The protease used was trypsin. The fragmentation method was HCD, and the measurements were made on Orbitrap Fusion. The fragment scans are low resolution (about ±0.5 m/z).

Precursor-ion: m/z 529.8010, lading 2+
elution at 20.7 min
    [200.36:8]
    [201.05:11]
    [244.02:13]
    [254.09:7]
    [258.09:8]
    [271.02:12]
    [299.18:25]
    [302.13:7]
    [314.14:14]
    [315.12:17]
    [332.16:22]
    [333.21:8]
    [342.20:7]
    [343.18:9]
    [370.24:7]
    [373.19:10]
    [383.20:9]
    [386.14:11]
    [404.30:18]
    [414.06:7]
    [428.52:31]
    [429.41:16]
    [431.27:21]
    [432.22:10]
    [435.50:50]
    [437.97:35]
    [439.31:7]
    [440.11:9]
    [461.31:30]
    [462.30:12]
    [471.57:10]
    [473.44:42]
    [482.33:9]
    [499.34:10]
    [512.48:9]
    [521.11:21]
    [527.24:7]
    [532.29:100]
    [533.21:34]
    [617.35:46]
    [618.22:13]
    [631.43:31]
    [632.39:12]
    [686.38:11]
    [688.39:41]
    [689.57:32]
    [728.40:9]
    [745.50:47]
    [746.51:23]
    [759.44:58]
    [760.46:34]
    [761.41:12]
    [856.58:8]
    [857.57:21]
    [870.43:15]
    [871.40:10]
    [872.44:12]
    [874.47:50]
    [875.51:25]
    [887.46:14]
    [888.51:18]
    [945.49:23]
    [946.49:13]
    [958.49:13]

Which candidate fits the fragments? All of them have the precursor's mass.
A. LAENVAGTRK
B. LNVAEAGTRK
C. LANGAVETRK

A.

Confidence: 99%
Peak assignments: 314.14 [b3] | 404.30 [y3] | 437.97 [y8^2] | 461.31 [y4] | 462.30 [y4+i] | 473.44 [y9^2] | 499.34 [a5] | 521.11 [precursor-H2O^2] | 527.24 [b5] | 532.29 [y5] | 533.21 [y5+i] | 631.43 [y6] | 632.39 [y6+i] | 728.40 [y7-NH3 or a8] | 745.50 [y7] | 746.51 [y7+i] | 874.47 [y8] | 875.51 [y8+i] | 945.49 [y9] | 946.49 [y9+i]